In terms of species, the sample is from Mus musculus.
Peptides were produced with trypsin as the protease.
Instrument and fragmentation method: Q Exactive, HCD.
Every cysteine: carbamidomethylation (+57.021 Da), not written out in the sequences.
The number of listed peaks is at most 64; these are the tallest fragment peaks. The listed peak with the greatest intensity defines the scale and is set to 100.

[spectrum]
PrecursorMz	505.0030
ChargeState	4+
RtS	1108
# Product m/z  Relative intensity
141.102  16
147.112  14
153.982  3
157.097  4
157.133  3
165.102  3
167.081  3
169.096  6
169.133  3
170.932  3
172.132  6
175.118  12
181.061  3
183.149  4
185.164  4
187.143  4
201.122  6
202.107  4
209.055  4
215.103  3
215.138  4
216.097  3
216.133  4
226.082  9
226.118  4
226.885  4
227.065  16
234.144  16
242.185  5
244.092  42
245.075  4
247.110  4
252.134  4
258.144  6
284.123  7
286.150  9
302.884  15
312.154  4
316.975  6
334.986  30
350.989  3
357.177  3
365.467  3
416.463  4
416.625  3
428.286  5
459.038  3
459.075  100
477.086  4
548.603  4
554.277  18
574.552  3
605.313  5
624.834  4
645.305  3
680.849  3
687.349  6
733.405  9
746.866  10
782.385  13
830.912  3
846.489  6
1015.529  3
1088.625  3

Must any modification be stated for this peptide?
No, there is none to report.

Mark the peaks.
y1 +K 147.11
y2 +S 234.14
y5 +EEI 605.31
y6 +K 733.41
y7 +L 846.49
y9 +NK 1088.63
y10++ +C 624.83
y12++ +DE 746.87
y13++ +A 782.39
y14++ +P 830.91
y14+++ 554.28
b2 +DQ 244.09
b3 +L 357.18
y2-H2O 216.13
b2-H2O 226.08
b2-NH3 227.07
a2 216.10
internal PAD 284.12

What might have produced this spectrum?
DQLPADECNKLKEEISK - 99%

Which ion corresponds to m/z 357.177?
m/z 357.177 is due to b3, that is, the first 3 residues (DQL), charge 1+.